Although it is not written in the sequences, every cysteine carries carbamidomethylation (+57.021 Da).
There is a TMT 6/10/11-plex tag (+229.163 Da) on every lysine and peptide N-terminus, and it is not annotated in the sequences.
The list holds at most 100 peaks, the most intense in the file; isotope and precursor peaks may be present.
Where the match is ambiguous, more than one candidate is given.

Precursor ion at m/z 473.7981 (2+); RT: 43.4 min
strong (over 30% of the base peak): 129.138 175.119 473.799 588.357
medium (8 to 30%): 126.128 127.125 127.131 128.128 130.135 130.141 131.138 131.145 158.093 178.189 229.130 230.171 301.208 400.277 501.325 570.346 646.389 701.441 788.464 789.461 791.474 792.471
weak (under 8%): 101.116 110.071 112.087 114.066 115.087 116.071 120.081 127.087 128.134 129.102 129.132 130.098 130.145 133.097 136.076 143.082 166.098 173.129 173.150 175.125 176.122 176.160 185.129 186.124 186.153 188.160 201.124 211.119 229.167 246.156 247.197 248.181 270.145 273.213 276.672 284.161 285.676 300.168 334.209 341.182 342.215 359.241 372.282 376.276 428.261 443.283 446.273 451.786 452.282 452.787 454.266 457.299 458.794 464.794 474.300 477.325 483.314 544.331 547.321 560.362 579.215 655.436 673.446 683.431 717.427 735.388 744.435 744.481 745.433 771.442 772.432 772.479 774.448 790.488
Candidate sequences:
#1 AVTSIAR [confident]
PTMs: only the fixed ones | Share of listed intensity explained: 72% | Backbone bonds with an ion: 6 of 6 | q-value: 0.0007 | Protein's organism: Homo sapiens | Measured neutral mass: 945.582 Da
What each peak is: precursor^2 473.799; y1 175.119; b4 588.357; tag reporter 129.138; tag reporter 130.135; tag reporter 126.128; tag reporter 127.125; tag reporter 131.145; cleaved tag 230.171; tag reporter 130.141; tag reporter 127.131; b4-H2O 570.346; b5 701.441; tag reporter 131.138; b3 501.325; tag reporter 128.128; b2 400.277; b1 301.208; y1-NH3 158.093; y2-NH3 229.130; y6 646.389; y5 547.321; b5-H2O 683.431; a4 560.362; a5 673.446; y2 246.156; tag reporter 129.132; a1 273.213; b6 772.479; immonium R-NH3 112.087; b3-H2O 483.314; y4 446.273; VT internal 201.124; y3-NH3 342.215; a2 372.282; y3 359.241; precursor-H2O^2 464.794; IA internal 185.129; VT-CO internal 173.129; y1 isotope 176.122; a6 744.481; y4-H2O 428.261; tag reporter 130.145; tag reporter 128.134; precursor^2 isotope 474.300

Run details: Source species: Homo sapiens. Proteins were proteolysed with trypsin. Setup: Q Exactive, HCD.